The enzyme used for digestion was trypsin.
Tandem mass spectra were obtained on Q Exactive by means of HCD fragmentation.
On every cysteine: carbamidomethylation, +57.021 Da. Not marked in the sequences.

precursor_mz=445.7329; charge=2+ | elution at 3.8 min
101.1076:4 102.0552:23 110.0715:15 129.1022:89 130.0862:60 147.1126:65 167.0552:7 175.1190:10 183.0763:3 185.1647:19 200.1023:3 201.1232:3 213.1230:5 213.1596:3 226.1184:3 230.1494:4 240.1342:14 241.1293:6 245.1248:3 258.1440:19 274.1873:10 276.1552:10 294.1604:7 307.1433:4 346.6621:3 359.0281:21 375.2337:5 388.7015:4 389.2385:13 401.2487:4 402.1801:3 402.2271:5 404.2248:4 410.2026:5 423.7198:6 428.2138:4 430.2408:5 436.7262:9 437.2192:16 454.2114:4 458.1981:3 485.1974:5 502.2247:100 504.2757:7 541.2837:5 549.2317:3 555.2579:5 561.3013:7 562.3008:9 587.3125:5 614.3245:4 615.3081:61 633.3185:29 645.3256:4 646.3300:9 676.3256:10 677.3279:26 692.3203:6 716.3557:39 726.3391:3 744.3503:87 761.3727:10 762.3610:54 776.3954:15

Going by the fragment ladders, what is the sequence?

The precursor ion (m/z 445.7329, charge 2+) has a neutral mass of 889.451 Da.

y ladder, starting at 19.018 for water plus a proton, read from the C-terminus:
y1 175.1190: +156.1012 = R
y3 375.2337: +200.1147 = a gap that fits L/I + S, or T + V (order open)
y4 504.2757: +129.0420 = E
y5 633.3185: +129.0428 = E
y6 762.3610: +129.0425 = E
The whole peptide (MH+) lies 128.10 above the last y ion, matching K

Result: KEEE[200.1147]R, incomplete where a mass is shown.

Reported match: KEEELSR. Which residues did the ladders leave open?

- LS: calculated 200.116, observed 200.1147
The whole peptide comes to 889.451 Da, against 889.451 measured.

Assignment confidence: 0.98
Explained peaks:
101.11,a1
102.06,imm(E)
175.12,y1
230.15,a2
240.13,b2-H2O
245.12,y2-NH3
258.14,b2
375.23,y3
436.73,p-H2O 2+
437.22,p-NH3 2+
504.28,y4
615.31,y5-H2O
633.32,y5
744.35,y6-H2O
762.36,y6